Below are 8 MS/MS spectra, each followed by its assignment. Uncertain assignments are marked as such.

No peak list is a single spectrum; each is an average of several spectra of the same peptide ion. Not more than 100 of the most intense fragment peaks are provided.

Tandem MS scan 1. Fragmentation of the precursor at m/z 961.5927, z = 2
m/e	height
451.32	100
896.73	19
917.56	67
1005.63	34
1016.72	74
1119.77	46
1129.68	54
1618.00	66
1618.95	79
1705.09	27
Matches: {"[+304.2054]-VSVVDLVINVEK[+304.2054]": 0.90}
Formula: C73[13C]14H152N20[15N]2O25
Peak assignments:
mz,ion
451.32,y1
917.56,b6
1005.63,y6
1016.72,b7
1129.68,b8

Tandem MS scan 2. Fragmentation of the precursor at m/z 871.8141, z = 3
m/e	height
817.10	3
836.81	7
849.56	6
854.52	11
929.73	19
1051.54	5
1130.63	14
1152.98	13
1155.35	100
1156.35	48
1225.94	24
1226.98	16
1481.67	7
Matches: {"[+304.2054]-C[+57.0215]DVNISIRPIGQAEFGTK[+304.2054]": 0.60}
Peak assignments:
mz,ion
854.52,y13^2+
929.73,b14^2+

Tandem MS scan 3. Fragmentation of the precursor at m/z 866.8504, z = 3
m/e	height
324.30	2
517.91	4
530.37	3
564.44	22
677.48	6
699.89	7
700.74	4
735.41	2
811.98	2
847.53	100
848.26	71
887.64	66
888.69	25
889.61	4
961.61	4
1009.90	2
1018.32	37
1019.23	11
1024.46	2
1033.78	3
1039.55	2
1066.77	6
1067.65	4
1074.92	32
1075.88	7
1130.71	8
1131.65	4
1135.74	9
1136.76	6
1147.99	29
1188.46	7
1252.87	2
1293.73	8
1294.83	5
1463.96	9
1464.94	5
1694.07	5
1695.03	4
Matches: {"[+304.2054]-ILQAEEAAYGLTFPLLLK[+304.2054]": 0.90}
Formula: C109[13C]14H200N26[15N]2O32
Peak assignments:
mz,ion
517.91,y6^2+
530.37,b7^2+
564.44,y2
677.48,y3
847.53,b13-18^2+
887.64,y5
888.69,y5 M+1
1018.32,b16^2+
1074.92,b17^2+
1130.71,b8
1131.65,b8 M+1
1135.74,y7
1136.76,y7 M+1
1293.73,b9
1294.83,b9 M+1
1463.96,b11
1464.94,b11 M+1

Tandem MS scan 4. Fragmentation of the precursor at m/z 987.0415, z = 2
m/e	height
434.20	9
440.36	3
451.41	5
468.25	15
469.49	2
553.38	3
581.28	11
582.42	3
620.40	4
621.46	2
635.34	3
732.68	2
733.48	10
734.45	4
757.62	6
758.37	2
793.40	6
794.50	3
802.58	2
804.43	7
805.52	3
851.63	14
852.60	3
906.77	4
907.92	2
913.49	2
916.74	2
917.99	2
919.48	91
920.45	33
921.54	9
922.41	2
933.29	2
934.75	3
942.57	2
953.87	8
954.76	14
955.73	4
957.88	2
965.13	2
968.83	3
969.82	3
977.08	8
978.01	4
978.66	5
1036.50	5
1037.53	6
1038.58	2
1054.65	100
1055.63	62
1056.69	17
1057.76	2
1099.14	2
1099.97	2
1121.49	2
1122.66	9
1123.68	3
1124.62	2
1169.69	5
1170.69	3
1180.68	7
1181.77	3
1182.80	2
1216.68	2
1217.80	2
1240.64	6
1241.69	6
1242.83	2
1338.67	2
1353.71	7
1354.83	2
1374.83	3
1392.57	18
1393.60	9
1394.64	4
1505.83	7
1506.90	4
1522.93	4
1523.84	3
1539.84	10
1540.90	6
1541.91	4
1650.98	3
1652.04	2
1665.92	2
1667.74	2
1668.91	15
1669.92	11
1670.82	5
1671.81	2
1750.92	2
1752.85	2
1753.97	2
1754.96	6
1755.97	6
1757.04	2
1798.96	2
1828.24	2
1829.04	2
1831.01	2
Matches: {"[+304.2054]-EWLADPTVGNNAIIR": 0.99}
Formula: C81[13C]7H141N24[15N]O26
Peak assignments:
mz,ion
434.20,b1
620.40,b2
621.46,b2 M+1
733.48,b3
734.45,b3 M+1
804.43,b4
805.52,b4 M+1
919.48,b5
920.45,b5 M+1
1036.50,y10-18
1037.53,y10-17
1038.58,y10-17 M+1
1054.65,y10
1055.63,y10 M+1
1169.69,y11
1170.69,y11 M+1
1216.68,b8
1217.80,b8 M+1
1240.64,y12
1241.69,y12 M+1
1353.71,y13
1354.83,y13 M+1
1539.84,y14
1540.90,y14 M+1
1668.91,b13-17
1669.92,b13-17 M+1
1798.96,b14

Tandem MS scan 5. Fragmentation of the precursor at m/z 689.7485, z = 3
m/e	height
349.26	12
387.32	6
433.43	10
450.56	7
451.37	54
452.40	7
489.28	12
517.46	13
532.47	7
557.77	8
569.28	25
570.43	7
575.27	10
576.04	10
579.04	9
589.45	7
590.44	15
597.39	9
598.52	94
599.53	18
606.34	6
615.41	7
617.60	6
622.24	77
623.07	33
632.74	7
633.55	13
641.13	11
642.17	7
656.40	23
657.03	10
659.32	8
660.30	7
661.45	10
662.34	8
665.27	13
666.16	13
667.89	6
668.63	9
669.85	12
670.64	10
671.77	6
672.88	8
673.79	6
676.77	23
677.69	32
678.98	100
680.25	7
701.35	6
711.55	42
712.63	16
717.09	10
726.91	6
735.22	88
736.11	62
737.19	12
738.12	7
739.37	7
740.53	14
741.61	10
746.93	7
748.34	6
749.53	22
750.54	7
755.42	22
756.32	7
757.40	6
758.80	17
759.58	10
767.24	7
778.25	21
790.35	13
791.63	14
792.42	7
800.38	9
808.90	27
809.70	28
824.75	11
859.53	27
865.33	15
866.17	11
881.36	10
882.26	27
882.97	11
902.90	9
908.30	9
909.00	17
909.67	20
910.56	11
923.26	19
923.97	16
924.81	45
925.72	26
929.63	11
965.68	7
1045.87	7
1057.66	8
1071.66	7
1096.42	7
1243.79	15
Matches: {"[+304.2054]-ALTPLEQGEILFK[+304.2054]": 0.90}
Formula: C82[13C]14H159N21[15N]2O26
Peak assignments:
mz,ion
433.43,y1-18
451.37,y1
452.40,y1 M+1
489.28,b2
590.44,b3
598.52,y2
599.53,y2 M+1
622.24,b9^2+
678.98,b10^2+
711.55,y3
712.63,y3 M+1
735.22,b11^2+
790.35,y11^2+
824.75,y4
929.63,b6
1057.66,b7
1243.79,b9

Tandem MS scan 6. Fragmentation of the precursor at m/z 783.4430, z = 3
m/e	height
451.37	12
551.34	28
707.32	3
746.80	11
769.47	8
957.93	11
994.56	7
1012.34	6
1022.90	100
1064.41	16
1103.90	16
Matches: {"[+304.2054]-MDLTAEELK[+304.2054]EEK[+304.2054]": 0.60}
Peak assignments:
mz,ion
451.37,y1
551.34,b2

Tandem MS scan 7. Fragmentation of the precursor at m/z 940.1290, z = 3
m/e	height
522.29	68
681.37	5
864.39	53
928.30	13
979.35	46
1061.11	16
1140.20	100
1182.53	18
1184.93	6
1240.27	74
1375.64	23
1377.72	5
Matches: {"[+304.2054]-IDPFDLLAGEDFSDDPSSASLFR": 0.60}
Peak assignments:
mz,ion
522.29,y4
864.39,y8
979.35,y9
1061.11,b17-18^2+
1140.20,b19-18^2+
1240.27,b21-18^2+
1375.64,b10

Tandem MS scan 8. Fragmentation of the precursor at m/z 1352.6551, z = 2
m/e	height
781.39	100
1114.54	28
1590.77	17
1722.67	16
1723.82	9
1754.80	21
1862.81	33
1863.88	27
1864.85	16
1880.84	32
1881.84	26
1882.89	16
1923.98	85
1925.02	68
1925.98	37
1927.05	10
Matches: {"[+304.2054]-VFDDGIYC[+57.0215]C[+57.0215]AGC[+57.0215]GTPLYK[+304.2054]": 0.60}
Peak assignments:
mz,ion
781.39,b4
1114.54,b7
1590.77,y11
1722.67,b12
1723.82,b12 M+1
1862.81,b14-18
1863.88,b14-18 M+1
1880.84,b14
1881.84,b14 M+1
1923.98,y14
1925.02,y14 M+1

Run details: Taxon: Arabidopsis thaliana. Which fragmentation method? CID. Expect fragment mass errors of up to 0.5 m/z.